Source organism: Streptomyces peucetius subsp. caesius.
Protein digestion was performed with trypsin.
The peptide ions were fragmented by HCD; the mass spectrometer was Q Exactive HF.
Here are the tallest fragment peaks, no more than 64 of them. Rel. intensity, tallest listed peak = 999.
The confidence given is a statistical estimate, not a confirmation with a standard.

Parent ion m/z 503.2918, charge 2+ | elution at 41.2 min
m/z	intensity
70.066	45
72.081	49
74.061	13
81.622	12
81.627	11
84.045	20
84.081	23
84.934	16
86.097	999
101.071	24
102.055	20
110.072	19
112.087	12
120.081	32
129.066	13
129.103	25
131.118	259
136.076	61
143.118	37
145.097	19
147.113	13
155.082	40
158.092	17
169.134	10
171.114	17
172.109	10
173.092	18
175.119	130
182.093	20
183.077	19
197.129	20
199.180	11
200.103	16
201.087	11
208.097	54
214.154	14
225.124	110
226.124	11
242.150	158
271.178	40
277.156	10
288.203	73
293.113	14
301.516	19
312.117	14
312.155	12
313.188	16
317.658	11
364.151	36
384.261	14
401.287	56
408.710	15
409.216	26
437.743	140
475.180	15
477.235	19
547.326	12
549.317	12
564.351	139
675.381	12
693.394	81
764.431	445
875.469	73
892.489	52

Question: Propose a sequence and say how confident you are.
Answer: IQAEYLLR (firm, 99%)

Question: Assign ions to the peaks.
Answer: 175.119 [y1 +R], 288.203 [y2 +L], 401.287 [y3 +L], 564.351 [y4 +Y], 693.394 [y5 +E], 764.431 [y6 +A], 892.489 [y7 +Q], 242.150 [b2 +IQ], 313.188 [b3 +A], 158.092 [y1-NH3], 271.178 [y2-NH3], 384.261 [y3-NH3], 547.326 [y4-NH3], 675.381 [y5-H2O], 875.469 [y7-NH3], 437.743 [y7-H2O²⁺], 225.124 [b2-NH3], 214.154 [a2], 172.109 [int. QA-CO], 173.092 [int. AE-CO], 183.077 [int. AE-H2O], 200.103 [int. QA], 201.087 [int. AE], 277.156 [int. YL], 293.113 [int. EY], 364.151 [int. AEY], 477.235 [int. AEYL], 84.045 [imm E-H2O], 86.097 [imm L/I], 101.071 [imm Q], 102.055 [imm E], 112.087 [imm R-NH3], 136.076 [imm Y]

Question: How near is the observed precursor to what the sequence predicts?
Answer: The m/z calculates to 503.2900, so the error is +3.5 ppm.

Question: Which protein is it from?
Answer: ATP-dependent Clp protease proteolytic subunit (clpP, A0ABY6IHH4), residues 135 to 142.

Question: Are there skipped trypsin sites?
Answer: No site was missed.